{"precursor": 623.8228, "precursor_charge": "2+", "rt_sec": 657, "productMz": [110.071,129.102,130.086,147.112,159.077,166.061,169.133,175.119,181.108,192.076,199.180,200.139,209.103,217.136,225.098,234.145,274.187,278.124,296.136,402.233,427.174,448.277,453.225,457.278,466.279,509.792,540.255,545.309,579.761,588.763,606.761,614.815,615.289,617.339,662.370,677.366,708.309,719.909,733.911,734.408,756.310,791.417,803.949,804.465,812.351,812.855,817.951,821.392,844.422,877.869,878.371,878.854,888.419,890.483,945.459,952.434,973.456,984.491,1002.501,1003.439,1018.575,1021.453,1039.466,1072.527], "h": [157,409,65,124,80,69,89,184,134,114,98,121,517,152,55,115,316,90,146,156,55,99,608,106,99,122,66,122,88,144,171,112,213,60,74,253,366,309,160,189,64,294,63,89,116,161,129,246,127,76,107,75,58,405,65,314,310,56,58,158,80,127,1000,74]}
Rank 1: LLDSGSRDEVR
Match probability: 90%
Chemical formula: C50H87N17O20
Theoretical neutral mass: 1245.6313 Da
Share of listed intensity explained: 19%
Neutral mass: 1245.631 Da
Peak annotations:
453.23 → y8^2+
274.19 → y2
973.46 → b9
175.12 → y1
1003.44 → y9-NH3
844.42 → b8
614.82 → p-H2O^2+
199.18 → a2
1072.53 → b10
945.46 → a9
888.42 → y8-NH3
Likely interfering peptide: SAAKVEVDTTVK (2+), giving y1 147.11, b2 159.08, y4 448.28, b5 457.28, y6 662.37, y7 791.42, y8 890.48, y9 1018.58

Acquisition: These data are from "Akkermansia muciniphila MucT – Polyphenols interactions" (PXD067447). The sample derives from Akkermansia muciniphila ATCC BAA-835. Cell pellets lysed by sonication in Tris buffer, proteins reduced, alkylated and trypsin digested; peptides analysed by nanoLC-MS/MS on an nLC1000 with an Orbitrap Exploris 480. The sample: strain: MucT (ATCC BAA-835); material: cells; medium: basal medium; treatment: vehicle control; time: 21 h. The protease used was trypsin. The spectra come from Orbitrap Exploris 480, and fragmentation was by HCD.